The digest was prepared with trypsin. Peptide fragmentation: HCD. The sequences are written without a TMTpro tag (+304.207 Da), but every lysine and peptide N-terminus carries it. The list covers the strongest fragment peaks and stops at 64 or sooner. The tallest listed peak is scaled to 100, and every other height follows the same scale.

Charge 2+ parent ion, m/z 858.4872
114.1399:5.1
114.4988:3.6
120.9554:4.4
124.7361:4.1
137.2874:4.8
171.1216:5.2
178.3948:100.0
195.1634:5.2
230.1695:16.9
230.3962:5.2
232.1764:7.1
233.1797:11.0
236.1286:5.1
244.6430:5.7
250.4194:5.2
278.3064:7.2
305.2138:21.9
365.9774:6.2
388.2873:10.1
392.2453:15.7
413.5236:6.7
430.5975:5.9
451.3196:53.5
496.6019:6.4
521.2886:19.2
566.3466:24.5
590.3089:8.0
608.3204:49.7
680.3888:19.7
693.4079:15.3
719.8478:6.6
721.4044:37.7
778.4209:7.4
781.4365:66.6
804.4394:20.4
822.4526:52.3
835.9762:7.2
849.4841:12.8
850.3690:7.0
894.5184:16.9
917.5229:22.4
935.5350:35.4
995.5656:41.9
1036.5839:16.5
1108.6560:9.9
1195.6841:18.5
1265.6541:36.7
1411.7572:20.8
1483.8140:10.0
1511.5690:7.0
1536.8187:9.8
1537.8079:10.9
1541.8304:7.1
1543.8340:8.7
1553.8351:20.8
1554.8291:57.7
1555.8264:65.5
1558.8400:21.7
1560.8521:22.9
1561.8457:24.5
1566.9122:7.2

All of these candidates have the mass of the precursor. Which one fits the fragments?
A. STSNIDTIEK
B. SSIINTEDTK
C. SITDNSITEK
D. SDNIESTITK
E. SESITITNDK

Select E (SESITITNDK). b and y ion matches: 3 for A, 3 for B, 5 for C, 3 for D and 16 for E.

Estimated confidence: confident, 99%
Fragment annotation: [(305.2138, "whole tag"), (392.2453, "b1"), (451.3196, "y1"), (521.2886, "b2"), (566.3466, "y2"), (590.3089, "b3-H2O"), (608.3204, "b3"), (680.3888, "y3"), (693.4079, "a4"), (721.4044, "b4"), (781.4365, "y4"), (804.4394, "b5-H2O"), (822.4526, "b5"), (849.4841, "parent-H2O++"), (894.5184, "y5"), (917.5229, "b6-H2O"), (935.5350, "b6"), (995.5656, "y6"), (1036.5839, "b7"), (1108.6560, "y7"), (1195.6841, "y8"), (1265.6541, "b9")]